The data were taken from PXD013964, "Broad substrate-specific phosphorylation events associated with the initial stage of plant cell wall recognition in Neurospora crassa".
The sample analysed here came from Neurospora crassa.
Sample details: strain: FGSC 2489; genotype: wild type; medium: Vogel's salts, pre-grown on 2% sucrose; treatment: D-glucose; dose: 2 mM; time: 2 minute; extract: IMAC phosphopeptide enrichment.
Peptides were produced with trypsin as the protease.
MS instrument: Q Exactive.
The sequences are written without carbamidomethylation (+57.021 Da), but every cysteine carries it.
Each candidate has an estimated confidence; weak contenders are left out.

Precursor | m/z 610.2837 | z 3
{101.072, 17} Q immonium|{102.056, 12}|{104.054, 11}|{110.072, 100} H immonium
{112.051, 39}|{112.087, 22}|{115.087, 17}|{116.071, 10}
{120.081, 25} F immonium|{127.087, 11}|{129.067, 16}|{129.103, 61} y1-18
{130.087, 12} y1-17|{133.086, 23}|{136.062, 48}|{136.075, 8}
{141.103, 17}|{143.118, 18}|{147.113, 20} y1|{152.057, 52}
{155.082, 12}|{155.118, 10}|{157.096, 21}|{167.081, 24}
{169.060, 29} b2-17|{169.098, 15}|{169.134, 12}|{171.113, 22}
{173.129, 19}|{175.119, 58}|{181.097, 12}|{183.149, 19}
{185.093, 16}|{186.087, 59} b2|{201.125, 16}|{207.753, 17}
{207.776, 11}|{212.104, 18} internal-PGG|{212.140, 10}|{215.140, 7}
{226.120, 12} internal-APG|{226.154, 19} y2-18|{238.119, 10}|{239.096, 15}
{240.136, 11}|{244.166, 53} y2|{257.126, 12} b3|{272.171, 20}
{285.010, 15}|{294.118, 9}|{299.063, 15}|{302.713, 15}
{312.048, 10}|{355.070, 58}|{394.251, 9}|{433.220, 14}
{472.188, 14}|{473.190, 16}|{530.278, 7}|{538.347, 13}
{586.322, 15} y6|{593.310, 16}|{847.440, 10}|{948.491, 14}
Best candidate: GQAPGGPIFHNS(ph)PGSTPK (strong)
Modifications: phosphorylation on S12
Chemical formula: C77H118N23O27P
Matched intensity: 33%
Protein match: C2H2-type domain-containing protein (NCU00694, Q7SHW0)